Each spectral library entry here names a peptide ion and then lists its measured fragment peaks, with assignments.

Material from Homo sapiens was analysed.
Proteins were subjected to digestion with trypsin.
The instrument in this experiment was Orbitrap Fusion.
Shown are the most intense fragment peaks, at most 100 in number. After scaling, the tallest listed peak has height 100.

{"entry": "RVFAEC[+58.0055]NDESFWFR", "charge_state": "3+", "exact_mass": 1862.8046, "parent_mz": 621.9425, "mz": [742.372,603.328,508.270,120.081,655.339,871.413,474.284,322.189,175.119,993.413,403.247,764.344,957.564,173.092,773.442,159.092,134.027,886.525,986.450,129.102,878.389,575.331,644.401,286.177,207.113,545.336,736.356,672.350,136.076,173.497,976.397,497.212,145.097,201.124,794.389,446.289,1191.477,482.184,793.378,334.156,762.874,357.218,482.255,230.077,491.238,762.371,1070.658,143.118,147.113,171.112,995.432,271.180,482.099,241.156,144.102,256.177,391.094,262.052,1856.642,157.133,207.504,173.128,158.093,305.157,185.128,358.049,130.065,317.153,110.071,116.070,152.943,130.087,121.392,130.050,112.087], "intensity": [100,86,65,56,48,39,39,38,38,38,33,33,28,23,23,22,21,20,19,16,16,15,15,13,13,13,12,12,12,11,10,10,10,10,10,10,10,10,9,9,9,9,8,8,8,8,8,7,7,7,7,7,7,7,7,7,7,7,6,6,6,6,6,6,6,6,5,5,5,5,5,5,4,4,4], "ion": ["y5+","b5+","y3+","b2-NH3++","y4+","y6+","b4+","y2+","y1+","b8+","b3+","b6+","","","","imm W","","","y7+","","b7+","a5+","","","","","","","","","b8-NH3+","b8++","","","","a4+","b10-H2O+","","","int. FW","","","","int. ND","y3-NH3+","","","","","","","","","","","b2+","int. C[+58.0055]ND","","","","","","y1-NH3+","","","","","","","","","","","","imm R-NH3"]}
Probability: 99%

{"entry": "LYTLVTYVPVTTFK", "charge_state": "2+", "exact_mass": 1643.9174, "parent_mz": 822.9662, "mz": [692.403,1055.584,360.194,378.204,249.160,136.076,791.473,1154.653,277.156,954.537,173.467,215.139,496.279,473.279,187.144,298.178,265.121,296.199,1268.732,395.232,481.953,459.266,445.288,364.188,1369.781,461.244,197.130,147.113,334.180,432.253,1267.755,185.165,381.212,1368.767,956.552,129.102,674.388,355.204,564.320,477.273,120.081,574.329,624.344,491.289,607.628,191.905,637.311,226.120,481.860,645.348,333.188,130.087,217.331,246.160,153.548,120.706], "intensity": [100,72,64,46,43,38,37,34,32,28,27,24,22,16,14,11,11,10,10,10,9,8,8,8,8,7,7,7,7,7,7,7,7,7,7,7,7,6,6,6,6,6,6,5,5,5,5,5,5,5,5,5,5,4,4,3], "ion": ["y6+","y9+","b3-H2O+","b3+","a2+","imm Y","y7+","y10+","b2+","y8+","","int. TL","y4+","b4-H2O+","int. TL-CO","int. PVT","int. YT","int. VPV","","y3+","","int. YVPV","","int. VTY","","int. TYVP","int. VP","y1+","","","","","","","","y1-H2O+","y6-H2O+","","","int. YTLV","imm F","","","b4+","","","","","","","","y1-NH3+","","","",""]}
Probability: 99%

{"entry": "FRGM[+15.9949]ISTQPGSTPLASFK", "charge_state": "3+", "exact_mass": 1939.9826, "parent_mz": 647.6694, "mz": [1004.546,173.491,662.391,621.323,937.466,136.076,839.927,502.776,839.419,129.102,907.492,873.468,235.145,783.386,809.398,593.327,782.881,909.483,201.124,147.113,850.472,791.397,708.357,175.120,508.240,986.540,1292.586,354.682,582.648,120.081,735.409,682.362,395.709,229.120,173.129,452.252,297.164,845.475,739.360,857.898,110.072,1010.512,153.066,739.875,325.155,396.703,484.767,782.390,282.183,1009.521,370.259,230.116,681.354,396.202,613.334,615.650,889.473,516.281,155.082,774.392,381.217,760.394,641.321,878.444,187.108,682.843,171.076,281.125,311.167,130.087,710.358,453.868,222.753,285.134,214.791,119.081,161.847,114.055], "intensity": [100,71,49,39,37,36,35,29,29,27,25,25,22,20,20,20,19,19,18,17,16,15,15,15,13,13,13,12,12,12,12,12,11,11,11,11,11,10,10,10,10,9,9,9,8,8,8,8,8,8,8,8,8,8,8,8,8,8,8,7,7,7,7,7,7,7,7,7,7,7,6,6,6,6,5,5,5,4], "ion": ["y10+","","y6+","b5+","b8+","","","y10++","","y1-H2O+","y9+","b8-CH4SO+","","","b7+","a5+","","","","y1+","y8+","b7-H2O+","b6+","","b4+","y10-H2O+","","b6++","","imm F","","","","","","y4+","","","","","","","","","","","","y15-NH3++","int. PLA","","","","","b7-H2O++","","","y9-H2O+","int. PLASF","","","y3+","","","","","","","","b5++","y1-NH3+","","","","","","","",""]}
Probability: 99%

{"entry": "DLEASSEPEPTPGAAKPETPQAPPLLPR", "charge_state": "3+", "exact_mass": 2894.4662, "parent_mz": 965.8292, "mz": [1082.597,173.469,969.549,870.498,1315.741,358.162,229.118,201.124,1234.649,429.200,692.450,1190.634,425.254,988.598,714.296,1234.150,227.103,516.232,498.220,1074.104,722.407,556.229,1317.763,297.156,696.287,199.108,567.245,585.259,173.457,1138.121,1270.169,1073.583,1147.111,243.136,960.548,763.485,427.184,1074.619,494.806,623.356,1090.654,627.268,201.087,849.451,288.120,1089.640,471.212,138.055,732.304,603.268,342.167,425.200,226.119,514.218,722.921,580.672,721.355,321.121,314.175,328.150,225.106,199.071,204.087,284.412,126.055,129.927,115.085,129.102,126.319,127.175], "intensity": [100,49,46,41,31,29,28,26,23,18,18,14,13,13,11,10,9,9,9,8,8,8,8,7,7,7,7,7,7,7,7,7,7,6,6,6,6,6,5,5,5,5,5,5,5,5,5,5,5,4,4,4,4,4,4,4,4,4,4,3,3,3,3,3,3,2,2,2,2,2], "ion": ["y21++","","y19++","y17++","y12+","b3+","b2+","a2+","y24++ M+1","b4+","y6+","y23++","int. PGAAK","y9+","b7-H2O+","y24++","int. EP","b5+","b5-H2O+","","","","","int. PQA","","int. PT","","b6-H2O+","","y22-H2O++","","y21-H2O++","y22++","int. LE","y19-H2O++","y7+","","","y9++","","","","int. EA","","int. EAS","y10+","","","b7+","b6+","","","int. PQ","","","","","","int. LEA","int. EPT","","","","","","","","","",""]}
Probability: 99%

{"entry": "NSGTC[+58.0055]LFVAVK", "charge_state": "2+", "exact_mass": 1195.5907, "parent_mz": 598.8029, "mz": [120.081,174.087,995.531,136.076,147.113,202.083,837.458,129.102,563.360,317.220,676.445,157.061,632.277,416.289,130.086,1092.544,134.027,699.809,904.444,938.504,737.334,545.307,246.182,828.464,488.240,175.119,704.330,259.105,1038.470,129.066,905.435,633.867,589.301,949.464,185.057,658.394,714.310,219.149,533.276,1083.557,489.264,603.768,159.077,795.336,145.097,567.794,817.422,532.786,592.288,422.173,432.222,159.092,187.072,713.819,750.367,318.182,865.429,738.347,513.355,298.126,115.051,602.359,662.287,722.359,315.128,1082.566,242.078,977.504,258.146,110.072,572.782,567.293,187.107,521.248,805.458,693.347,1064.552,553.292,211.145,184.072,143.118,744.428,901.414,247.112,831.406,145.061,480.771,237.123,286.141,292.131,320.095,226.119,474.269,201.123,589.795,275.109,183.151,469.754,546.767,173.128], "intensity": [100,99,92,91,81,81,80,75,69,68,52,49,46,46,43,36,35,32,31,31,31,29,29,25,24,23,23,20,20,18,18,18,18,18,17,17,16,16,16,15,15,15,15,15,15,15,15,14,14,14,14,14,14,13,13,13,13,13,13,13,13,13,12,12,12,12,12,12,12,11,11,11,11,11,11,11,11,11,10,10,10,10,10,10,10,10,10,10,10,10,9,9,9,9,9,9,8,8,8,8], "ion": ["imm F","a2+","y9+","","y1+","b2+","y7+","y1-H2O+","y5+","y3+","y6+","","","y4+","y1-NH3+","","","","","y8+","","","y2+","","","","","b3+","","","","","","","b2-NH3+","","","","y10-NH3++","","y9-H2O++","","int. GT","","","","","y10-H2O++","","","","","","","","int. FVA","","","","","","","","","","y10+","b3-NH3+","y9-H2O+","","","","","","int. C[+58.0055]LFV","","","y10-H2O+","","","b2-H2O+","","","","int. C[+58.0055]L-CO","","int. SG","","","","","int. GTC[+58.0055]","","","","precursor-H2O++","int. C[+58.0055]L","","y8++","",""]}
Probability: 99%

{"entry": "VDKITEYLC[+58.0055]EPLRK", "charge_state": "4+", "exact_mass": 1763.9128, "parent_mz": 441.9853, "mz": [513.354,178.087,803.414,136.076,173.493,129.102,642.398,559.330,147.113,134.027,385.258,130.086,916.497,226.119,247.111,249.161,120.081,257.180,846.496,587.306,508.808,750.369,675.319,244.131,175.119,132.081,785.400,260.198,357.215,805.411,231.098,631.371,416.298,458.751,279.135,277.155,655.332,234.113,394.162,159.113,657.307,143.118,698.386,187.108,402.714,402.211,560.236,710.347,288.204,178.071,1079.551,263.070,291.065,173.505,500.293,1024.480,491.562,573.340,481.320,183.113,569.297,481.391,643.392,574.231,367.245,456.290,265.119,203.103,470.261,457.218,110.071,604.815,1209.607,209.091,275.108,312.697,197.129,700.392,757.413,215.104,185.129,211.143,190.416,344.191,183.148,169.098,135.611,215.140,134.037,136.633,116.017,127.522], "intensity": [100,95,77,76,74,64,39,28,28,27,26,23,22,21,21,21,21,20,20,18,17,17,17,16,14,14,13,13,12,11,11,11,10,10,10,10,10,10,9,9,9,9,9,9,8,8,8,8,8,8,7,7,7,7,7,7,7,7,7,7,7,7,7,7,7,7,7,6,6,6,6,6,6,6,6,6,6,6,6,6,5,5,5,5,5,5,5,5,5,4,3,3], "ion": ["y4+","","y6+","imm Y","","y1-H2O+","y5+","","y1+","","","y1-NH3+","y7+","","","","","y4++","","","","","b11++","","","","y6-H2O+","","int. DKI","","","","y3+","y7++","","","y10++","","int. TEY","","","","","a2+","y6++ M+1","y6++","","","","","y8+","","","","","","","","","","","","","","int. PLR","b4+","","","","","","y9++","","","","y5-H2O++","","","","b2+","","","","","","","","","","","",""]}
Probability: 99%